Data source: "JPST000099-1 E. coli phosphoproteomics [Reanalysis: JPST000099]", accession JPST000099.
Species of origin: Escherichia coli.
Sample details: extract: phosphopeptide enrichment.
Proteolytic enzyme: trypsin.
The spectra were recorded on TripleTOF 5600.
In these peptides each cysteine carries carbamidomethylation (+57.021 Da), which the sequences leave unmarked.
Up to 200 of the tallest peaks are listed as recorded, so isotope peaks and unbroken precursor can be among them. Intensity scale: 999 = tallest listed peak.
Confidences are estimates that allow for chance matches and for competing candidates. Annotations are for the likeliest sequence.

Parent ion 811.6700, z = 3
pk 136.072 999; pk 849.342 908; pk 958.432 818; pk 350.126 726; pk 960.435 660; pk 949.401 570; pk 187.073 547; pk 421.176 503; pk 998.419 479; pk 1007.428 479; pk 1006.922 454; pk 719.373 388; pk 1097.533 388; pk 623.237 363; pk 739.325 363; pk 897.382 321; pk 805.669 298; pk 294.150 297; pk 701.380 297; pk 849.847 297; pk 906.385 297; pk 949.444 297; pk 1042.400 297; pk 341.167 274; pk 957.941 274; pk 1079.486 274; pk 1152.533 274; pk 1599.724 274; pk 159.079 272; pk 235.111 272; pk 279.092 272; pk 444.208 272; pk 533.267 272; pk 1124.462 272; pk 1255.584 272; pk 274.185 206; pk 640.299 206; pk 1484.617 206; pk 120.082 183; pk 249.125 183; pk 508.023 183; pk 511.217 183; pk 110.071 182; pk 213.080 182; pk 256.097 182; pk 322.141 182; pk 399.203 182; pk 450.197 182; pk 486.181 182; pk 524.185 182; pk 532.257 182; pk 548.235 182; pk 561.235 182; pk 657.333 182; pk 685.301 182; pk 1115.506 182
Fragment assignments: 110.071 -> imm H | 159.079 -> a2 | 187.073 -> b2 | 235.111 -> int YA | 322.141 -> a3 | 421.176 -> b4 | 533.267 -> y5 | 623.237 -> b6 | 685.301 -> y14-H3PO4++ | 719.373 -> y7 | 805.669 -> precursor-H2O+++ | 849.342 -> y16++ | 849.847 -> y16++ isotope | 897.382 -> y17-NH3++ | 949.401 -> y18++ | 957.941 -> y19-H3PO4++ | 960.435 -> y10-H3PO4 | 998.419 -> y19-NH3++ | 1006.922 -> y19++ | 1007.428 -> y19++ isotope | 1255.584 -> y13-H3PO4 | 1599.724 -> y16-H3PO4
First choice: ADYADSLTENGTHGS[Phospho]DSVESAAR
Estimated confidence: 85%
Modified residues: phosphorylation on S15; Calculated mass: 2431.9765 Da; Precursor error: +4.8 ppm; Intensity explained: 46%; Backbone bonds with an ion: 7 of 22; From protein: Nucleoside diphosphate kinase (ndk, P0A764); Protein positions: 105-127; Taxon: Escherichia coli; Residues the ladder does not order: A1-D2, Y3-A4, T8-D16, S17-V18, E19-R23